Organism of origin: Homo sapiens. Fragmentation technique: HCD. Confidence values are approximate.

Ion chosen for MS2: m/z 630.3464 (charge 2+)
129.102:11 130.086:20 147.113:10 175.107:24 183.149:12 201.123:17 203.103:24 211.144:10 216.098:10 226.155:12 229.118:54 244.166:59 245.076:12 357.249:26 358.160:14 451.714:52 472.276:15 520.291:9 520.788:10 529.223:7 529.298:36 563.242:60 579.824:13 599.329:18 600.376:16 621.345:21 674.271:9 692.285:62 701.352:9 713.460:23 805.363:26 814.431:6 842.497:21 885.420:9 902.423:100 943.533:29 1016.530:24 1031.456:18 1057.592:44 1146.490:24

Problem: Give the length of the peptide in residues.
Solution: Number of residues: 11.

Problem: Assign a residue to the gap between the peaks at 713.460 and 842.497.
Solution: The match is glutamate (E): gap 129.037, residue mass 129.043.

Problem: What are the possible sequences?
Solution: TTNTELKDLPK [confident]

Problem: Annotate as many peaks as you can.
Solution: {"244.166": "y2", "229.118": "internal DL", "1057.592": "y9", "529.298": "y9(2+)", "357.249": "y3", "175.107": "a2", "203.103": "b2", "1016.530": "b9", "713.460": "y6", "842.497": "y7", "621.345": "p-18(2+)", "130.086": "y1-17", "201.123": "internal DL-28", "600.376": "y5", "472.276": "y4", "579.824": "y10(2+)", "183.149": "internal LP-28", "226.155": "y2-18", "129.102": "y1-18", "211.144": "internal LP", "520.788": "y9-17(2+)", "147.113": "y1", "216.098": "internal TN", "520.291": "y9-18(2+)", "885.420": "b8-18", "529.223": "b5-18"}

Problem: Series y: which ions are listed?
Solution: y1, y2, y3, y4, y5, y6, y7, y9 and y10.

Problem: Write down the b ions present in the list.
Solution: b2 and b9.